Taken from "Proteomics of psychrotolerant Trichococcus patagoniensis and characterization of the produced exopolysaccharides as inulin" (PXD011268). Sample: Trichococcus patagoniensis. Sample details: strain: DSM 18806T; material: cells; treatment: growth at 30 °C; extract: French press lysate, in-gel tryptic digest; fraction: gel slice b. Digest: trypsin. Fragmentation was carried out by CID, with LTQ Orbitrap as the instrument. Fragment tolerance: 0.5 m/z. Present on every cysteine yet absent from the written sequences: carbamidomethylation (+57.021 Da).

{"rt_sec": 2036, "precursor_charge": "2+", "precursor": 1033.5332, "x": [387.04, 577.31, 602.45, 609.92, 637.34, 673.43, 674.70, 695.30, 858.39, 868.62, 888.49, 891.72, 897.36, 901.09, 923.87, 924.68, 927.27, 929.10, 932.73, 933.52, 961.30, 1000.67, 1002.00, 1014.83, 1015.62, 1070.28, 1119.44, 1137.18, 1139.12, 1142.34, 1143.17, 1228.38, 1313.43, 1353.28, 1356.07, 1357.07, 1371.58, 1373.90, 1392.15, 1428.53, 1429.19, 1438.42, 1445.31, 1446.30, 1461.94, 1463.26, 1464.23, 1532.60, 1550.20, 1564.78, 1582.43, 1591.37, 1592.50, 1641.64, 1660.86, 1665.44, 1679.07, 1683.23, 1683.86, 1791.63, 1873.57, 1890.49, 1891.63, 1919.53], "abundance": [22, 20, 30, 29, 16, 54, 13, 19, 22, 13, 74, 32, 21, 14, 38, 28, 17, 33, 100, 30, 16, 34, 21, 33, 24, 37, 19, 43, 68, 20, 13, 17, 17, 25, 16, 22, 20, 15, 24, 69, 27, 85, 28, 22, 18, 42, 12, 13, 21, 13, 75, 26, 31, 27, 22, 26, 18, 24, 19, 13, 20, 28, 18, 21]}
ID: ALVVTGSPSDPIAYNGVDYK 99%
Mods: none
Elemental formula: C93H144N22O31
Calculated monoisotopic mass: 2065.0368 Da
Precursor mass error: +7.3 ppm
Intensity explained: 28%
Bonds covered: 8 of 19
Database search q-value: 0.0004
Species: Trichococcus patagoniensis
Observed mass: 2065.052 Da
Annotation:
695.30,y6
929.10,y8 +AY
1139.12,y10 +PI
1438.42,y13 +PSD
1582.43,y15 +GS
891.72,y17²⁺ +VT
927.27,b10
1137.18,b12 +PI
1371.58,b14 +AY
1641.64,b17 +NGV
1919.53,b19 +DY
1665.44,y16-H2O
609.92,b7-H2O
1119.44,b12-H2O